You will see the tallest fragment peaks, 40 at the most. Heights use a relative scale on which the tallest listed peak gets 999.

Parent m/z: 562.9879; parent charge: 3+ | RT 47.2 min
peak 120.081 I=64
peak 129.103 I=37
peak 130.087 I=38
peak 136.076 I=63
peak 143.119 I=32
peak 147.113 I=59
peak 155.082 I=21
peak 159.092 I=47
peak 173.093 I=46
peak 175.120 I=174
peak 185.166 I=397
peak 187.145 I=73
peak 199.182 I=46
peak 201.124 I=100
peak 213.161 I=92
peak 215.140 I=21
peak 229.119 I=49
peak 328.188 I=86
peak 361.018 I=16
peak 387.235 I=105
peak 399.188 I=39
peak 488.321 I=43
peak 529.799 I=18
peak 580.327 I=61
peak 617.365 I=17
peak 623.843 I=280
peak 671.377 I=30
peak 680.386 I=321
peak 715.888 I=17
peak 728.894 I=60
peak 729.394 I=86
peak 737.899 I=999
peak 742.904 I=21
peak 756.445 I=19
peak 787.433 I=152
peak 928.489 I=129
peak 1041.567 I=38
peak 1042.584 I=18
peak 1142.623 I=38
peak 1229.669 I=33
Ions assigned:
737.899  y13++
185.166  a2+
680.386  y12++
623.843  y11++
175.120  y1+
787.433  y14++
928.489  y8-NH3+
387.235  y6++
201.124  internal LS
213.161  b2+
729.394  y13-H2O++ isotope
328.188  b3+
187.145  internal TI-CO
580.327  y10++
728.894  y13-H2O++
229.119  internal DL
488.321  y4+
1142.623  y10-NH3+
1041.567  y9-NH3+
671.377  y12-H2O++
215.140  internal TI
756.445  y6-NH3+
529.799  y9++
617.365  y5+
Match: LVDLSTIGDRETIVR
Probability: 99%
PTMs: none
Molecular formula: C72H127N21O25
Monoisotopic mass: 1685.9312 Da
Explained intensity: 85%
Bond coverage: 10 of 14
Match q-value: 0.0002
Observed mass: 1685.942 Da

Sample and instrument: The biological material was derived from Dictyostelium discoideum. Enzymatic digestion was performed using trypsin. MS2 spectra: HCD, acquired on Q Exactive.